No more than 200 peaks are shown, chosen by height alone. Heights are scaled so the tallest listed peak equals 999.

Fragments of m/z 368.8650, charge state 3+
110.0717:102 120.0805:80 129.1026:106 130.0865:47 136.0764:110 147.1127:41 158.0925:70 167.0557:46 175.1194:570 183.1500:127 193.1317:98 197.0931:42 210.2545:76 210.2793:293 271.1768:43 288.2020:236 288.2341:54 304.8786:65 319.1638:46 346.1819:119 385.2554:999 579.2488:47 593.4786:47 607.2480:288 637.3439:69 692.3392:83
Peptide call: DYRDGLPLR
Posterior probability: 0.99
Modifications: none
Matched intensity: 63%
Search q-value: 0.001
Protein match: Prephenate dehydrogenase (tyrA, P20692)
Taxon: Bacillus subtilis
Observed mass: 1103.573 Da
Order taken from the database: D1-G5
Matched peaks: 136.0764 imm(Y) | 158.0925 y1-NH3 | 175.1194 y1 | 193.1317 y3++ | 271.1768 y2-NH3 | 288.2020 y2 | 385.2554 y3 | 579.2488 a5 | 607.2480 b5

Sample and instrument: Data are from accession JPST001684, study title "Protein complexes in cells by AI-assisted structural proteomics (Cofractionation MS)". The sample comes from Bacillus subtilis subsp. subtilis str. 168. Sample conditions: strain: 168. The proteins were cleaved with trypsin. Measured on Q Exactive.